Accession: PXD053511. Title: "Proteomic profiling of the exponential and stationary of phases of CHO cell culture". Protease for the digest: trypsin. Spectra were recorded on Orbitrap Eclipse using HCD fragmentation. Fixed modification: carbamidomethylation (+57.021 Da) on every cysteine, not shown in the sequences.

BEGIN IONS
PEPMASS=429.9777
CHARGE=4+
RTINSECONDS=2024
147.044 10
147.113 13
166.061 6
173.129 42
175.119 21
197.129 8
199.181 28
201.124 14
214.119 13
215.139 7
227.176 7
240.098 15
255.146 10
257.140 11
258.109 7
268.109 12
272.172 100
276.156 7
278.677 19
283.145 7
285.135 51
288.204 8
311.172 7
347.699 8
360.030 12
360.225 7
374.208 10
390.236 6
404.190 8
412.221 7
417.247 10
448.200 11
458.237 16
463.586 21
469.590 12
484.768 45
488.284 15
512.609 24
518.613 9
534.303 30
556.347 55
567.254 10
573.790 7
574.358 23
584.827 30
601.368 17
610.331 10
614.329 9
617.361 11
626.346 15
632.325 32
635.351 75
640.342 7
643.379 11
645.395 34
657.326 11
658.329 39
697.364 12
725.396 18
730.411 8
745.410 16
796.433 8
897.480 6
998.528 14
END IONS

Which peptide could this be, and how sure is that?
1) YFHTTVSRPGLGEPR 99%

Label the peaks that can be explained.
y1 (175.119) | y2 (272.172) | y4 (458.237) | y7 (725.396) | y9++ (484.768) | y10++ (534.303) | y11++ (584.827) | y12++ (635.351) | y13+++ (469.590) | y14+++ (518.613) | b3 (448.200) | b10++ (573.790) | y2-NH3 (255.146) | y6-H2O (610.331) | y12-H2O++ (626.346) | a2 (283.145)

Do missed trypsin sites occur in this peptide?
The peptide contains none.